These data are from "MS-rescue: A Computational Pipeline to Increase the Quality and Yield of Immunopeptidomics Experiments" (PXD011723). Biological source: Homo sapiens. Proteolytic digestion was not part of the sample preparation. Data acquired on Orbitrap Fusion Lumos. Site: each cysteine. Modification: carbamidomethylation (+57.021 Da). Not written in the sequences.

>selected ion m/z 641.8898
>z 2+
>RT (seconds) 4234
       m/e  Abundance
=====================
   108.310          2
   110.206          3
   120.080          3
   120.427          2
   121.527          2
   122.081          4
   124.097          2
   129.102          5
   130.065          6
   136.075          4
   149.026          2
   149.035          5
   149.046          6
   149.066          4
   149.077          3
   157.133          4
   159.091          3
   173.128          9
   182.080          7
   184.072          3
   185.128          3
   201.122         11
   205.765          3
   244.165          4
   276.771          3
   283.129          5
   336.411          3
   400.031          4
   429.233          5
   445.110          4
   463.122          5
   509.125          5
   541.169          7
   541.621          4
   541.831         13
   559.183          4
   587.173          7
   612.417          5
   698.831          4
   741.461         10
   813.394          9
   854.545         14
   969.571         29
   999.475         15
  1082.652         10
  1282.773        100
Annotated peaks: {"y2 +PK": 244.165, "y5 +VLR": 612.417, "y6 +E": 741.461, "y7 +L": 854.545, "y8 +D": 969.571, "y9 +I": 1082.652, "y9++": 541.831, "b2 +SL": 201.122, "b4 +ID": 429.233, "y1-H2O": 129.102, "a2": 173.128, "precursor": 1282.773}
First choice: SLIDLEVLRPK (confident)
Mods: none
Elemental formula: C58H103N15O17
Error: -0.5 ppm
Intensity explained: 59%
Backbone bonds with an ion: 6 of 10
Neutral mass: 1281.765 Da